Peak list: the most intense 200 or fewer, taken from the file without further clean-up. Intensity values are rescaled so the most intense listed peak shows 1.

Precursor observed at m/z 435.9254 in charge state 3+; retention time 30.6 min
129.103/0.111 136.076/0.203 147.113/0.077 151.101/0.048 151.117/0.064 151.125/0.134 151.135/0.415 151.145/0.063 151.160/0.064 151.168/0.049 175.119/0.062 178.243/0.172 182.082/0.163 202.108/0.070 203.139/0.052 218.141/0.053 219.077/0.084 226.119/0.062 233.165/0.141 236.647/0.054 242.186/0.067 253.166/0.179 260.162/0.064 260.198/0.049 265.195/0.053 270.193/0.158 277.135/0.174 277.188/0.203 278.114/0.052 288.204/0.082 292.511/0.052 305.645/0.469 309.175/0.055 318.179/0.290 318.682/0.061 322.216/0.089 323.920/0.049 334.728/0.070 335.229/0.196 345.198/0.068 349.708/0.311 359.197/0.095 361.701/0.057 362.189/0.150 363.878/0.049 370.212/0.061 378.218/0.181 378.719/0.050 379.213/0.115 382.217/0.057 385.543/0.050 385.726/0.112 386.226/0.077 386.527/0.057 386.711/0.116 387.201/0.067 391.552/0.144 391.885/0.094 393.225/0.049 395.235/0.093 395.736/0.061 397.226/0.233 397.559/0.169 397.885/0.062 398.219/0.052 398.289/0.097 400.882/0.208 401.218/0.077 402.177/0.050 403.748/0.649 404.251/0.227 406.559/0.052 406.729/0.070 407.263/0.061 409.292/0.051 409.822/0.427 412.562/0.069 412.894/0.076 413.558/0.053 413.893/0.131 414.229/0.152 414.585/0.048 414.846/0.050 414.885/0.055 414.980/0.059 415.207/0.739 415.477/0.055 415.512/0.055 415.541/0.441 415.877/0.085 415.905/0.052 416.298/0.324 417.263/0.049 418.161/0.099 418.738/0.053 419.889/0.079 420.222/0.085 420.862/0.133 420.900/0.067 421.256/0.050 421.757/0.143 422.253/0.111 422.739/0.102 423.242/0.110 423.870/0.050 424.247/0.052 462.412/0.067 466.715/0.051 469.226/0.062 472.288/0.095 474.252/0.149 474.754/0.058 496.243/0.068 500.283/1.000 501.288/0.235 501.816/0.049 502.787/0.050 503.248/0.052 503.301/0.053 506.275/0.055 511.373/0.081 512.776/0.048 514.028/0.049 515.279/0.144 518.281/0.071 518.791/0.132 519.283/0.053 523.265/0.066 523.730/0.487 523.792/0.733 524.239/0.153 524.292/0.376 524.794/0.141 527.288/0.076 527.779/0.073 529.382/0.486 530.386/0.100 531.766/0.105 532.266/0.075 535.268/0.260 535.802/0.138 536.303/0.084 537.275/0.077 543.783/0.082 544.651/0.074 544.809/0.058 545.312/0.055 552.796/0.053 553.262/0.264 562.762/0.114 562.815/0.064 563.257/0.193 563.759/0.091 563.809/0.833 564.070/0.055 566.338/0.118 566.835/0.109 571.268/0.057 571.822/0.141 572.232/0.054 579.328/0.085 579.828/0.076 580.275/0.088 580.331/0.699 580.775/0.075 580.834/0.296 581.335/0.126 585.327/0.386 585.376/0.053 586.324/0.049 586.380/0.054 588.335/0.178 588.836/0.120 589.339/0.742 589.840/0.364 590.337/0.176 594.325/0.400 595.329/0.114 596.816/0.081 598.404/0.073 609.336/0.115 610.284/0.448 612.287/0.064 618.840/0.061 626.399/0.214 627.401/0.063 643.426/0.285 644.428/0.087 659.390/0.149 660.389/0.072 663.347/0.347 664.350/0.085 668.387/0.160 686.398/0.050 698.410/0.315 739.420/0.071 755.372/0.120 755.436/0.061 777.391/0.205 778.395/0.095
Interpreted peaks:
| m/z | ion |
|---|---|
| 147.113 | y1 +K |
| 260.198 | y2 +L |
| 416.298 | y3 +R |
| 529.382 | y4 +L |
| 265.195 | y4 2+ |
| 643.426 | y5 +N |
| 322.216 | y5 2+ |
| 403.748 | y6 2+ +Y |
| 518.791 | y8 2+ +TE |
| 270.193 | b2 +IR |
| 500.283 | b4 +TE |
| 663.347 | b5 +Y |
| 777.391 | b6 +N |
| 523.792 | b8 2+ +LR |
| 580.331 | b9 2+ +L |
| 129.103 | y1-H2O |
| 242.186 | y2-H2O |
| 398.289 | y3-H2O |
| 511.373 | y4-H2O |
| 626.399 | y5-NH3 |
| 395.235 | y6-NH3 2+ |
| 588.335 | y9-NH3 2+ |
| 253.166 | b2-NH3 |
| 515.279 | b8-NH3 2+ |
| 571.822 | b9-NH3 2+ |
| 472.288 | a4 |
| 387.201 | int RTE |
| 136.076 | imm. Y |
| 395.736 | y6-NH3 2+ iso1 |
| 404.251 | y6 2+ iso1 |
| 501.288 | b4 iso1 |
| 524.292 | b8 2+ iso1 |
| 524.794 | b8 2+ iso2 |
| 530.386 | y4 iso1 |
| 580.834 | b9 2+ iso1 |
| 581.335 | b9 2+ iso2 |
| 588.836 | y9-NH3 2+ iso1 |
| 627.401 | y5-NH3 iso1 |
| 644.428 | y5 iso1 |
| 664.350 | b5 iso1 |
| 778.395 | b6 iso1 |
Leading candidate: IRTEYNLRLK
Confidence: 0.99
Modifications: none | Molecular formula: C58H100N18O16 | Error: -1.6 ppm | Explained intensity: 31% | Organism: Homo sapiens | Order not fixed by the main ion series: I1-R2, T3-E4

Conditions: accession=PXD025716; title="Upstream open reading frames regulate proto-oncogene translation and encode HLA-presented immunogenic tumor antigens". The sample comes from Homo sapiens. Experimental condition: material: CD34-enriched hematopoietic progenitor cells from mobilized blood; clinical group: benign (no hematological malignancy); extract: HLA class I peptides (W6/32 immunoaffinity); method: nano-LC-MS/MS, Orbitrap Fusion Lumos, CID, positive. There was no protease digestion in this experiment. Peptide fragmentation: CID.